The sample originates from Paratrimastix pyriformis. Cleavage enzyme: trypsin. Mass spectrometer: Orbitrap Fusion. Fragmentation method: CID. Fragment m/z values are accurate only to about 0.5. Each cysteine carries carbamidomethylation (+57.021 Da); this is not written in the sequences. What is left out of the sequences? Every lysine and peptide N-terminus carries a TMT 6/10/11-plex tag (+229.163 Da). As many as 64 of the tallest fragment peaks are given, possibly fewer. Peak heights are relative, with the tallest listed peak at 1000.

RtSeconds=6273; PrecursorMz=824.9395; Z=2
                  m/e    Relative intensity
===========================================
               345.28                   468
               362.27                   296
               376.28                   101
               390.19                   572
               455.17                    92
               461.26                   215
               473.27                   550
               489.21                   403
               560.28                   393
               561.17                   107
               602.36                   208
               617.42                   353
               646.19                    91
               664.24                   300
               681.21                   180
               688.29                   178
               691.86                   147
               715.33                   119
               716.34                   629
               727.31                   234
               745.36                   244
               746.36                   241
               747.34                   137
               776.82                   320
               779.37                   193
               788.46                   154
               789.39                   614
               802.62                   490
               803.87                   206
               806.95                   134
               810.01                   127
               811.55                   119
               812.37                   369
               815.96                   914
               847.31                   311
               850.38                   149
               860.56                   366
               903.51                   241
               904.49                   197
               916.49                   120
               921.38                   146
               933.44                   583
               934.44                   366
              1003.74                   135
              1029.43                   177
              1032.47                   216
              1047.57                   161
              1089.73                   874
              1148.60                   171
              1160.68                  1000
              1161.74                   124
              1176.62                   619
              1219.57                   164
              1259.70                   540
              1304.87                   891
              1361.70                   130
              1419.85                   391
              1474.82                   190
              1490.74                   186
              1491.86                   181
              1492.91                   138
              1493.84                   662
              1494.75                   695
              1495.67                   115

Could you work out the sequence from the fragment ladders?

From precursor m/z 824.9395 and charge 2+, the neutral mass comes to 1647.864 Da.

In the y series, reading runs from the C-terminus and begins at water plus a proton (19.018):
y? 345.28: +326.26 = a mass that would fit Y + Y
y? 473.27: +127.99 = Q
y? 602.36: +129.09 = E
y? 715.33: +112.97 = L/I
y? 802.62: +87.29 = S
y? 933.44: +130.82 = M
y? 1032.47: +99.03 = V
y? 1089.73: +57.26 = G
y? 1160.68: +70.95 = A
y? 1259.70: +99.02 = V
From the end of the y ladder to the whole peptide (MH+): 389.17 = C(+57.02) with the terminal +229.16

Starting from a proton (1.007), the b series reads from the N-terminus:
b1 390.19: +389.18 = C(+57.02) with the terminal +229.16
b2 489.21: +99.02 = V
b3 560.28: +71.07 = A
b4 617.42: +57.14 = G
b5 716.34: +98.92 = V
b6 847.31: +130.97 = M
b8 1047.57: +200.26 = possibly A + E, or L/I + S, or T + V
b9 1176.62: +129.05 = E
b10 1304.87: +128.25 = Q
b11 1361.70: +56.83 = G
b12 1474.82: +113.12 = L/I
Beyond the last b ion, up to the whole peptide (MH+, less water): 156.04 = R

Sequence matched: CVAGVMSLEQGIR (theoretical mass 1647.864 Da). Note that the steps do not separate L from I.

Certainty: 0.99
Identified fragments:
1160.68: y11
815.96: p-H2O 2+
1304.87: b10
1089.73: y10
716.34: b5
1176.62: b9
933.44: y8
390.19: b1
473.27: y4
1259.70: y12
802.62: y7
345.28: y3
489.21: b2
560.28: b3
617.42: b4
847.31: b6
362.27: a1
1032.47: y9
461.26: a2
602.36: y5
1474.82: b12
688.29: a5
1029.43: b8-H2O
1148.60: a9
1047.57: b8
1361.70: b11
1161.74: y11 iso1
916.49: b7-H2O or y8-NH3
715.33: y6
561.17: b3 iso1
455.17: y4-H2O